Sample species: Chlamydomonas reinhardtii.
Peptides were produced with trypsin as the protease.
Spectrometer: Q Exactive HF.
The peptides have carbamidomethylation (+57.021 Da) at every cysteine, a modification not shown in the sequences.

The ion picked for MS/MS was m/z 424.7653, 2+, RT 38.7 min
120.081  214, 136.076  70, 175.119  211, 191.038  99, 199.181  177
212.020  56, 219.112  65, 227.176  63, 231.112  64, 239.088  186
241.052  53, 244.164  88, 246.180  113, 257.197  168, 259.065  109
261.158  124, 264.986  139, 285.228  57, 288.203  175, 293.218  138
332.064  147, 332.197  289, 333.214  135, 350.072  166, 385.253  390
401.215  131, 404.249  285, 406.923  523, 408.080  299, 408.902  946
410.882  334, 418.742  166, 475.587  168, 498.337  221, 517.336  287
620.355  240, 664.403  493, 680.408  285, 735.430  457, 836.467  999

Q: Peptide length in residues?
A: Number of residues: 8.

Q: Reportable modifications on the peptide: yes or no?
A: Negative.

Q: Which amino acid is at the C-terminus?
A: Lysine, written K.

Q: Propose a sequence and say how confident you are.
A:
1. LAFLASVK [99%]

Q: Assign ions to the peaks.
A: 246.180 is y2, 333.214 is y3, 404.249 is y4, 517.336 is y5, 664.403 is y6, 735.430 is y7, 332.197 is b3, 120.081 is Imm-F

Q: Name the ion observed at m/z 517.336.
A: You are looking at y5 at m/z 517.336, which corresponds to the last 5 residues (LASVK), charge 1+.